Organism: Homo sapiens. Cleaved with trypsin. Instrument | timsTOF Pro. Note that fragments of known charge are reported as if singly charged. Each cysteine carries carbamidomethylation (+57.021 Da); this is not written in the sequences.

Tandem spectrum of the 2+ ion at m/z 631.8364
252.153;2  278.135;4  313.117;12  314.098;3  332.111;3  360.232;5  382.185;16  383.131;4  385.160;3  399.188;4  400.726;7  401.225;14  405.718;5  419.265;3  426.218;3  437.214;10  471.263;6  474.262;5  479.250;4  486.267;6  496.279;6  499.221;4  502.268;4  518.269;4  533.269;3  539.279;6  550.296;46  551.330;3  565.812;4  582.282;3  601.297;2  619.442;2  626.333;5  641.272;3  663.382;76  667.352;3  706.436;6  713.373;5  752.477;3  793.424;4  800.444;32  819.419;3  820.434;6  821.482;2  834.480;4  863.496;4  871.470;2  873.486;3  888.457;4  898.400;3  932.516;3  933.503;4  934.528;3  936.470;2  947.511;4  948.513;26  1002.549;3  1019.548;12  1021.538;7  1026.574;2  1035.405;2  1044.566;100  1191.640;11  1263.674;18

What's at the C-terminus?
R, that is, arginine.

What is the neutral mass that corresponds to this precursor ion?
A neutral mass of 1261.658 Da follows from (m/z − 1.00728) × 2.

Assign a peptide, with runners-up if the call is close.
AFPFHIIFDR [99%]

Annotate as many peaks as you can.
int(PFH) = 382.185, y6 2+ = 400.726, y3 = 437.214, y7 2+ = 474.262, y4-NH3 = 533.269, y4 = 550.296, b5-H2O = 582.282, y5 = 663.382, b6 = 713.373, y6 = 800.444, y7 = 947.511, y8 = 1044.566, y9 = 1191.640

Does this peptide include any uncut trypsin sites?
None present.

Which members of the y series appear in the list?
y3, y4, y5, y6, y7, y8 and y9.

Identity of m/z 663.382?
The ion y5 accounts for m/z 663.382: the last 5 residues (IIFDR), charge 1+.

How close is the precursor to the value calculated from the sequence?
The theoretical value, m/z 631.8377, yields a relative error of -2.0 ppm.